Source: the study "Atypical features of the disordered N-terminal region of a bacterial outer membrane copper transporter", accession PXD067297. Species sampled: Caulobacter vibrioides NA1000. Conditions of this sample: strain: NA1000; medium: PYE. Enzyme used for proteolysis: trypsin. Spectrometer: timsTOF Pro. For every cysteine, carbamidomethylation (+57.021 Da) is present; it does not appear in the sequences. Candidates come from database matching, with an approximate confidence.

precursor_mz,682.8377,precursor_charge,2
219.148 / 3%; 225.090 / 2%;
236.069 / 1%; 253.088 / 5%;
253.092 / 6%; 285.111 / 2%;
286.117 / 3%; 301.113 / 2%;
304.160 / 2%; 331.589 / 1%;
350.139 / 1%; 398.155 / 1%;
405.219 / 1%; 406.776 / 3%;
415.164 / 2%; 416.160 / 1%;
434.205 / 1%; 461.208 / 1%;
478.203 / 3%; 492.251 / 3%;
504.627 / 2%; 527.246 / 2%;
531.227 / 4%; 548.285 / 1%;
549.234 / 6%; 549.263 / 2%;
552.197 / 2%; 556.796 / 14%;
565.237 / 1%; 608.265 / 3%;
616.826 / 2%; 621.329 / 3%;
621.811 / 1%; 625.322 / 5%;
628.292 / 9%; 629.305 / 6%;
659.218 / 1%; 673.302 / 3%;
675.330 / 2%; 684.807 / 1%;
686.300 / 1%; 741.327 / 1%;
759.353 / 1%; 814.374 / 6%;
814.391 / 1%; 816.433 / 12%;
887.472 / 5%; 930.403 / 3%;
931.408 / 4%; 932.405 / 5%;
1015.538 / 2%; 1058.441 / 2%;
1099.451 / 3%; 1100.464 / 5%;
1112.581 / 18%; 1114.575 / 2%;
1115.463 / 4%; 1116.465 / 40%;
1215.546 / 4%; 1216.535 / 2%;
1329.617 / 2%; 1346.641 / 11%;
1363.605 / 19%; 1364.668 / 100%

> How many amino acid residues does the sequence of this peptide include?
The peptide has 12 residues.

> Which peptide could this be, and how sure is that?
DHPQAPLNPYGR
Probability: 99%

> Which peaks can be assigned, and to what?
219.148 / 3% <?>; 225.090 / 2% <?>;
236.069 / 1% <?>; 253.088 / 5% <?>;
253.092 / 6% <b2>; 285.111 / 2% <?>;
286.117 / 3% <?>; 301.113 / 2% <?>;
304.160 / 2% <?>; 331.589 / 1% <?>;
350.139 / 1% <?>; 398.155 / 1% <?>;
405.219 / 1% <?>; 406.776 / 3% <?>;
415.164 / 2% <?>; 416.160 / 1% <?>;
434.205 / 1% <?>; 461.208 / 1% <?>;
478.203 / 3% <b4>; 492.251 / 3% <y4>;
504.627 / 2% <?>; 527.246 / 2% <?>;
531.227 / 4% <b5-H2O>; 548.285 / 1% <y10-NH3++>;
549.234 / 6% <b5>; 549.263 / 2% <?>;
552.197 / 2% <?>; 556.796 / 14% <y10++>;
565.237 / 1% <?>; 608.265 / 3% <?>;
616.826 / 2% <?>; 621.329 / 3% <int PQAPLN>;
621.811 / 1% <?>; 625.322 / 5% <y11++>;
628.292 / 9% <?>; 629.305 / 6% <?>;
659.218 / 1% <?>; 673.302 / 3% <?>;
675.330 / 2% <?>; 684.807 / 1% <?>;
686.300 / 1% <?>; 741.327 / 1% <?>;
759.353 / 1% <?>; 814.374 / 6% <?>;
814.391 / 1% <?>; 816.433 / 12% <y7>;
887.472 / 5% <y8>; 930.403 / 3% <?>;
931.408 / 4% <?>; 932.405 / 5% <?>;
1015.538 / 2% <y9>; 1058.441 / 2% <?>;
1099.451 / 3% <?>; 1100.464 / 5% <?>;
1112.581 / 18% <y10>; 1114.575 / 2% <?>;
1115.463 / 4% <?>; 1116.465 / 40% <?>;
1215.546 / 4% <?>; 1216.535 / 2% <?>;
1329.617 / 2% <?>; 1346.641 / 11% <?>;
1363.605 / 19% <?>; 1364.668 / 100% <prec>

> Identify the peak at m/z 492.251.
m/z 492.251 represents y4, namely the last 4 residues (PYGR), charge 1+.